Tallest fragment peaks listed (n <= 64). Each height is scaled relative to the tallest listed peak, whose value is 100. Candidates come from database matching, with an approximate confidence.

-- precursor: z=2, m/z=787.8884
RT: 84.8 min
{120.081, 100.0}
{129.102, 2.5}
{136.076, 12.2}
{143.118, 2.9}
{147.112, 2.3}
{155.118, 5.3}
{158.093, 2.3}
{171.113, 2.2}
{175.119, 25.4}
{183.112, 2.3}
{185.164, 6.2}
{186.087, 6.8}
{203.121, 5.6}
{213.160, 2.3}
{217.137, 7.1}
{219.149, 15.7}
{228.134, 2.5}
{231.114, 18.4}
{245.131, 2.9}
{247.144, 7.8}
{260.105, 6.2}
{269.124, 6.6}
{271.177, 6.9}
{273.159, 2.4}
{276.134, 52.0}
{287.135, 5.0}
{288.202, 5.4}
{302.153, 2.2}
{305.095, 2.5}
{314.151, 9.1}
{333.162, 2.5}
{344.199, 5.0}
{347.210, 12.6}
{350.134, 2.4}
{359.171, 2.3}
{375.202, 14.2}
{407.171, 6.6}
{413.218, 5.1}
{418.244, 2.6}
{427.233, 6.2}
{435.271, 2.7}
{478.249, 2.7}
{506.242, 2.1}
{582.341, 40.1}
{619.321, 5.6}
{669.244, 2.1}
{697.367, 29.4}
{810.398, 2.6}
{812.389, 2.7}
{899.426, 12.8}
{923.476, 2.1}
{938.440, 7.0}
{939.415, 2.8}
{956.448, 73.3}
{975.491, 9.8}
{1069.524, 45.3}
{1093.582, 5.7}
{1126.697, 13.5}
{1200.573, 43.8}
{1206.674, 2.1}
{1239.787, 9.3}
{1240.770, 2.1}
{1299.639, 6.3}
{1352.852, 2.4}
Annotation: 120.081 -> imm(F); 143.118 -> LG-CO internal; 158.093 -> y1-NH3; 171.113 -> LG internal; 175.119 -> y1; 203.121 -> VM-CO internal; 217.137 -> ML-CO internal; 219.149 -> FV-CO internal; 231.114 -> VM internal; 245.131 -> ML internal; 247.144 -> FV internal; 271.177 -> y2-NH3; 276.134 -> b3; 288.202 -> y2; 302.153 -> MLG internal; 344.199 -> VML internal; 347.210 -> a4; 375.202 -> b4; 418.244 -> y3-NH3; 435.271 -> y3; 478.249 -> a5; 506.242 -> b5; 582.341 -> y4; 619.321 -> b6; 697.367 -> y5; 812.389 -> y6; 899.426 -> y7; 938.440 -> y8-H2O; 939.415 -> y8-NH3; 956.448 -> y8; 1069.524 -> y9; 1200.573 -> y10; 1299.639 -> y11
ID: GAFVMLGSDDFFLR (confidence 0.99)
Modified residues: none
Elemental formula: C73H107N17O20S
Calculated mass: 1573.7599 Da
Error: +1.5 ppm
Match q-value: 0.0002
From protein: Formylmethanofuran dehydrogenase, subunit A (SAMN04488557_3754, A0A1I7NVB7)
Protein positions: 141-154
Neutral mass: 1573.762 Da
Order not fixed by the main ion series: G1-F3

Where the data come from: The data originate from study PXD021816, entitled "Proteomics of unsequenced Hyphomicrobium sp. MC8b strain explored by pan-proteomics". Species of origin: Hyphomicrobium sp. MC8b. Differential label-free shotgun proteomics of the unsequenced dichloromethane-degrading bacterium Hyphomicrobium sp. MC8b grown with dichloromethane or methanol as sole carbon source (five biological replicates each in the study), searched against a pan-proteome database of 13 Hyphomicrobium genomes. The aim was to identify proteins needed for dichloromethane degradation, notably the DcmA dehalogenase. Experimental condition: strain: MC8b; material: cells; medium: mineral minimal medium; time: exponential phase; genome: PRJEB40967. Digestion: trypsin. The data come from Q Exactive HF.